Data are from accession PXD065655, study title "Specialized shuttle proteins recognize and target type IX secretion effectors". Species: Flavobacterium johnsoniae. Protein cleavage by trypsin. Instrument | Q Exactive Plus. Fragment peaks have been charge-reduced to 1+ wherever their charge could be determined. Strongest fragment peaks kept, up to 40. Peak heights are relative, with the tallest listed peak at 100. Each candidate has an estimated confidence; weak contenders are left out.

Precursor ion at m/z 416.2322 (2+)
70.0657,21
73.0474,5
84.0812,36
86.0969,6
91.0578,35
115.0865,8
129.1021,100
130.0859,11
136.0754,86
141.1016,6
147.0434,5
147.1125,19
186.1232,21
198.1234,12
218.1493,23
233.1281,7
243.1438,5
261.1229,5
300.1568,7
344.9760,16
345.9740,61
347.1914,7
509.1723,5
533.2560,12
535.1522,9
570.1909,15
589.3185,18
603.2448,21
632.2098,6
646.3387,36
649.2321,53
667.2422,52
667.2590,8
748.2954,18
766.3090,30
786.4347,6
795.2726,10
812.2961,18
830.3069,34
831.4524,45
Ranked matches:
1. GKIE[Carbamidomethyl]EAK (85%)
Modified residues: carbamidomethylation on E4; Chemical formula: C35H62N10O13; Calculated mass: 830.4498 Da; Matched intensity: 35%; Bond coverage: 5 of 6; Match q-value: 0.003; Taxon: Flavobacterium johnsoniae; Neutral mass: 830.450 Da
Interpreted peaks: 147.1125 [y(1)+], 218.1493 [y(2)+], 347.1914 [y(3)+], 533.2560 [y(4)+], 646.3387 [y(5)+], 186.1232 [b(2)+], 129.1021 [y(1)-H2O+], 130.0859 [y(1)-NH3+], 831.4524 [precursor+], 84.0812 [K-NH3 immonium], 86.0969 [L/I immonium]